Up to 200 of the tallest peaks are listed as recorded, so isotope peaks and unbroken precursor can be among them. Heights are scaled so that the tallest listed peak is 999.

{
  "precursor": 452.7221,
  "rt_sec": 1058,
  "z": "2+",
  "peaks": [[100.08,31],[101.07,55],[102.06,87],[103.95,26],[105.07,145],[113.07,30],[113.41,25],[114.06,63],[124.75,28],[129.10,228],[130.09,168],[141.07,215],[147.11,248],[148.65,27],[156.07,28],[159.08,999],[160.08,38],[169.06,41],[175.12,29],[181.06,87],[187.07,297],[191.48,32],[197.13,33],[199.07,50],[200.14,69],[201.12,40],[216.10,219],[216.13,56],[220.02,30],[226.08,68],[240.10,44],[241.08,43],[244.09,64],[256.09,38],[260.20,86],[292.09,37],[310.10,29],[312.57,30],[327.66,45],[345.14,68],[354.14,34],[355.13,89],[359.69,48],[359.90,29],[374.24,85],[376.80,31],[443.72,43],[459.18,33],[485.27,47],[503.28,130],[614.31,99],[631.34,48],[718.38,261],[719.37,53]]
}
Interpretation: DASQENLK
Est. probability: 0.99
Calculated monoisotopic mass: 903.4298 Da
Error: -0.1 ppm
Explained intensity: 70%
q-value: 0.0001
Protein match: Bm4431 (Bma-dhs-2.5, A0A0H5S4H6)
Residues: 335-342
Taxon: Brugia malayi
Measured neutral mass: 903.430 Da
Peak annotations: a2 at 159.08; b2 at 187.07; y6 at 718.38; y1 at 147.11; y1-H2O at 129.10; int(SQ) at 216.10; y1-NH3 at 130.09; y4 at 503.28; y5-NH3 at 614.31; imm(E) at 102.06; y2 at 260.20; y3 at 374.24; int(EN-H2O) at 226.08; int(SQE) at 345.14; int(EN) at 244.09; imm(Q) at 101.07; y6 iso1 at 719.37; y6^2 at 359.69; y5 at 631.34; y4-H2O at 485.27; precursor-H2O^2 at 443.72; b2-H2O at 169.06; a2 iso1 at 160.08; b3-H2O at 256.09

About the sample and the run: The sample was obtained from Brugia malayi. Worm lysis in SDS/DTT, FASP trypsin digestion, optional Fbs1-GYR N-glycopeptide enrichment, PNGase F deglycosylation in 18O water; nanoLC C18 (Aurora 25 cm) 180 min gradient, Q Exactive, top-10 stepped-energy HCD, technical triplicates. The sample: material: whole worms; time: adult male; treatment: PNGase F deglycosylation in 18O water; extract: total tryptic peptides (no enrichment). Proteolysis was carried out with trypsin. The instrument was Q Exactive.